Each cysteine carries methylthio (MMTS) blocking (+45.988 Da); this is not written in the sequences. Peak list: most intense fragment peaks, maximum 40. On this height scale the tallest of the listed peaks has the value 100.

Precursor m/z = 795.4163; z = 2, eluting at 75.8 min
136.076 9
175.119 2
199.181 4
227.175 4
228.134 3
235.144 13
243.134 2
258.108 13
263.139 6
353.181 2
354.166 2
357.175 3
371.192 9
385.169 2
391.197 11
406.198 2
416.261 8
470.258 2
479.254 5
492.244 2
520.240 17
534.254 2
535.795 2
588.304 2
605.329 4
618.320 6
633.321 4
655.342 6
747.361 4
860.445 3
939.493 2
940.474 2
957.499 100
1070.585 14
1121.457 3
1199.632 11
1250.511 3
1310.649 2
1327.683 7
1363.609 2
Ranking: {"YVQELPLESDGALR": "99%"}
Chemical formula: C70H112N18O24 | Share of listed intensity explained: 91% | Backbone bonds with an ion: 9 of 13 | Precursor neutral mass: 1588.818 Da | Order not shown by the fragments: Y1-V2, S9-D10, G11-L13
Ion assignments:
y1	175.119
y4	416.261
y6	618.320
y7	747.361
y8	860.445
y9	957.499
y9^2	479.254
y10	1070.585
y10^2	535.795
y11	1199.632
y12	1327.683
b2	263.139
b3	391.197
b4	520.240
b5	633.321
y9-H2O	939.493
y9-NH3	940.474
y12-NH3	1310.649
y12-H2O^2	655.342
a2	235.144
a4	492.244
a5	605.329
internal-VQ	228.134
internal-EL	243.134
internal-QE	258.108
internal-QEL-H2O	353.181
internal-VQE	357.175
internal-QEL	371.192
internal-VQEL	470.258
imm(Y)	136.076

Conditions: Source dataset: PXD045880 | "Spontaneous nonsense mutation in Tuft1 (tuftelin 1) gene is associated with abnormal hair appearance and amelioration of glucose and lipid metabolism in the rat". Material from Rattus norvegicus was analysed. Conditions of this sample: strain: BXH6 recombinant inbred; material: liver; genotype: wild type. Digestion enzyme: trypsin. Instrument = Orbitrap Exploris 480; fragmentation = HCD.